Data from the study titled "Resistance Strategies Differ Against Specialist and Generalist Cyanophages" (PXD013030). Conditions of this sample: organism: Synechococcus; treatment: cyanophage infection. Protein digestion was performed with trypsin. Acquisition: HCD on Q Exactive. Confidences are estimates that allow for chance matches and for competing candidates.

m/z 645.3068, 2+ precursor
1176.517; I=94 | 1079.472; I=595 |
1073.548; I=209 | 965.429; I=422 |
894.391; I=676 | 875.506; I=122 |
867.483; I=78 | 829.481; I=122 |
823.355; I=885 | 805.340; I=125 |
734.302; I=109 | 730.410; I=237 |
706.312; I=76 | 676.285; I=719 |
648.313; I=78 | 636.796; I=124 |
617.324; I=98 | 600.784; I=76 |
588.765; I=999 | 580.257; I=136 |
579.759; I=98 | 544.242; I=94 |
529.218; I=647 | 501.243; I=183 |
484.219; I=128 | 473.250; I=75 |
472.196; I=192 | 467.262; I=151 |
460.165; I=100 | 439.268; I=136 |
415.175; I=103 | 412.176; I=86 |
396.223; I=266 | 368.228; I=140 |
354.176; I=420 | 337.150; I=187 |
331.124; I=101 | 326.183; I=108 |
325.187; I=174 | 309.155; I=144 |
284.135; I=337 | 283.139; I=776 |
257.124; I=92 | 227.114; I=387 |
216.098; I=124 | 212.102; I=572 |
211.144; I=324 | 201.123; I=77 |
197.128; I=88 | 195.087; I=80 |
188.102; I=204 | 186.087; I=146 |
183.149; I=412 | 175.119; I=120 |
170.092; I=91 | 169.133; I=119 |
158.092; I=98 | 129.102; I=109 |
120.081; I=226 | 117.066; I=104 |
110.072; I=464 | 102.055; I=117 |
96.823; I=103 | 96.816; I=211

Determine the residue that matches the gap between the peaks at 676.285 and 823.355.
The peaks are 147.070 apart, matching phenylalanine (F) with residue mass 147.068.

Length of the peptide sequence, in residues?
Peptide length = 13 residues.

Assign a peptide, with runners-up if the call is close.
LPNAAFFGGMGHA (secure)

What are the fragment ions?
110.072 [imm. H] | 120.081 [imm. F] | 158.092 [int. NA-CO] | 183.149 [a2] | 186.087 [int. NA] | 195.087 [int. GH] | 211.144 [b2] | 212.102 [int. PN] | 227.114 [y2] | 257.124 [int. NAA] | 283.139 [int. PNA] | 284.135 [y3] | 325.187 [b3] | 354.176 [int. PNAA] | 368.228 [a4] | 396.223 [b4] | 412.176 [y8²⁺] | 415.175 [y4] | 439.268 [a5] | 467.262 [b5] | 472.196 [y5] | 501.243 [int. PNAAF] | 529.218 [y6] | 580.257 [y12-NH3²⁺] | 588.765 [y12²⁺] | 600.784 [b12²⁺] | 636.796 [prec-NH3²⁺] | 648.313 [int. PNAAFF] | 676.285 [y7] | 823.355 [y8] | 894.391 [y9] | 965.429 [y10] | 1079.472 [y11] | 1176.517 [y12]

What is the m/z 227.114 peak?
It is y2 at m/z 227.114: the last 2 residues (HA), charge 1+.

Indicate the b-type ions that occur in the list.
b2, b3, b4, b5 and b12.

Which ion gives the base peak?
The signal at m/z 588.765 is annotated y12²⁺: the last 12 residues (PNAAFFGGMGHA), charge 2+.